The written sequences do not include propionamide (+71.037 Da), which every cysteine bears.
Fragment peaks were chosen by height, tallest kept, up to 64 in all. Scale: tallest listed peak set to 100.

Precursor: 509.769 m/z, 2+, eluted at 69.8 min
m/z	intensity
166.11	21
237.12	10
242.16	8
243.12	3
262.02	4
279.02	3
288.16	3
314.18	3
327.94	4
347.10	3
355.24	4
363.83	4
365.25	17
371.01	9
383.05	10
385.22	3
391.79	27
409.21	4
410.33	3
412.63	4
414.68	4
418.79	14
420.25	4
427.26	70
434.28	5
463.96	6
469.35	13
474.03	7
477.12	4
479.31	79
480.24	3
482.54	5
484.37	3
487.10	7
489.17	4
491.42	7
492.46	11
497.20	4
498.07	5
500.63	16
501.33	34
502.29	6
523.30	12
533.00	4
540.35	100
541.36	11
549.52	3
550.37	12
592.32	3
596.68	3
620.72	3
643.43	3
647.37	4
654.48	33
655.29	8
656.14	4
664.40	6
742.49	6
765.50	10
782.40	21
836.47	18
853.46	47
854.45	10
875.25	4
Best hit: LQLNANQAF (confidence 0.99)
Chemical formula: C45H71N13O14 | Cleavage: one end was not made by the enzyme
Peak annotations: y1+ at 166.11, y2+ at 237.12, b2+ at 242.16, b3+ at 355.24, y3+ at 365.25, b4+ at 469.35, y4+ at 479.31, y4+ isotope at 480.24, p-H2O++ at 500.63, b5-NH3+ at 523.30, b5+ at 540.35, b5+ isotope at 541.36, y5+ at 550.37, y6-NH3+ at 647.37, b6+ at 654.48, b6+ isotope at 655.29, y6+ at 664.40, b7-NH3+ at 765.50, b7+ at 782.40, b8-NH3+ at 836.47, b8+ at 853.46, b8+ isotope at 854.45

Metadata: Biological source: Homo sapiens. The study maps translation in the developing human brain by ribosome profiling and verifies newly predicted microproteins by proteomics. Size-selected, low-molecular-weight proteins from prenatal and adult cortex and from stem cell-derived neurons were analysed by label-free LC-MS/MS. Sample details: material: neurons. Cleaved with trypsin. Acquisition details: instrument LTQ Orbitrap Velos, fragmentation CID. The fragment scans are low resolution (about ±0.5 m/z).